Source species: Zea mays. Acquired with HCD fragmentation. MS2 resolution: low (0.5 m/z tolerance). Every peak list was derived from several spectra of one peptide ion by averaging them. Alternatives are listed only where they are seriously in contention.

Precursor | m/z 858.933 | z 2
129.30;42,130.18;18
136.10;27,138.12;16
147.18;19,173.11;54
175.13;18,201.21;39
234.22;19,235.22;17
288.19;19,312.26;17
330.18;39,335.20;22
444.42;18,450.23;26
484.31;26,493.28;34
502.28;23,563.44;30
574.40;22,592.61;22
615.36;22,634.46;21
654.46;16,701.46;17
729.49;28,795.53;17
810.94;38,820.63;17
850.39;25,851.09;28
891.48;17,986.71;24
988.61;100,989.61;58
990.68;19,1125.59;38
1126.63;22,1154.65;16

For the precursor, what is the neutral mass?
1715.851 Da, obtained as 2 × (m/z − 1.00728).

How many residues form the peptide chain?
A total of 15 residues.

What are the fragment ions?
{"129.30": "y1-H2O", "136.10": "Y immonium", "147.18": "y1", "173.11": "a2", "201.21": "b2", "234.22": "y2", "312.26": "b3-H2O", "330.18": "b3", "335.20": "y3", "450.23": "y4", "493.28": "b4", "563.44": "y5", "574.40": "b5-H2O", "592.61": "b5", "634.46": "y6", "701.46": "a6", "729.49": "b6", "820.63": "y7", "891.48": "y8", "988.61": "y9", "989.61": "y9 iso1", "1125.59": "y10", "1126.63": "y10 iso1", "1154.65": "b10"}

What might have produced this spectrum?
TVEYVHPAWAIDTSK - near certain

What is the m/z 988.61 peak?
m/z 988.61 is y9: the last 9 residues (PAWAIDTSK), charge 1+.

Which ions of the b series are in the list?
b2, b3, b4, b5, b6 and b10.

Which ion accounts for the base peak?
The identity of the m/z 988.61 peak is y9: the last 9 residues (PAWAIDTSK), charge 1+.

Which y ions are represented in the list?
y1, y2, y3, y4, y5, y6, y7, y8, y9 and y10.